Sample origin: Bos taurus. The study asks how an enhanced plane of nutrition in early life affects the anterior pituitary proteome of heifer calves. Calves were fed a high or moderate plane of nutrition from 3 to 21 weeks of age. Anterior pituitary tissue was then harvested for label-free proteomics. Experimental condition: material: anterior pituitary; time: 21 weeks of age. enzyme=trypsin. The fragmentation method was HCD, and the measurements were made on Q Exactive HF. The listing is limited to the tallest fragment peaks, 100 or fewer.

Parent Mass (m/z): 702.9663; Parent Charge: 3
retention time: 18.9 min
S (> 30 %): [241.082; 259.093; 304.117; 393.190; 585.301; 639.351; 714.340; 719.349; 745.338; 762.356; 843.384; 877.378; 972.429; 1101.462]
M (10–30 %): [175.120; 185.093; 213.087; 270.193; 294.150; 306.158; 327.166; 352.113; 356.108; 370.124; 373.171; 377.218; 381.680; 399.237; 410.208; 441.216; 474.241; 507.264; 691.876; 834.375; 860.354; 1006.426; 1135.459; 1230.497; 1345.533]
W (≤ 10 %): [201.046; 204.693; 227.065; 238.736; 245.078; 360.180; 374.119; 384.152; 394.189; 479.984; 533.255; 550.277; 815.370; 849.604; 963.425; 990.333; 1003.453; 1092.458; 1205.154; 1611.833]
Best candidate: RLEGEEEEEEDPDR(cit)SMR
Chance of being right: 0.90
PTMs: citrullination on R14 | Elemental formula: C82H131N25O38S | Theoretical neutral mass: 2105.8808 Da | Explained intensity: 68% | Bond coverage: 13 of 16 | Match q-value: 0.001 | Measured neutral mass: 2105.877 Da | Stretches of unproven order: R1-L2, G4-E5, P12-D13
Ion assignments: {"762.356": "y6", "843.384": "b7", "714.340": "b6", "972.429": "b8", "241.082": "internal EE-H2O", "585.301": "b5", "745.338": "y6-NH3", "259.093": "internal EE", "393.190": "y3", "1101.462": "b9", "877.378": "y7", "1345.533": "b11", "399.237": "b3", "381.680": "y6++", "175.120": "y1", "213.087": "internal DP", "1230.497": "b10", "1006.426": "y8", "270.193": "b2", "860.354": "y7-NH3", "356.108": "internal EED-H2O", "306.158": "y2", "1135.459": "y9", "373.171": "y6-NH3++", "185.093": "internal DP-CO", "227.065": "internal ED-H2O", "550.277": "y4", "374.119": "internal EED", "245.078": "internal ED", "533.255": "y4-NH3"}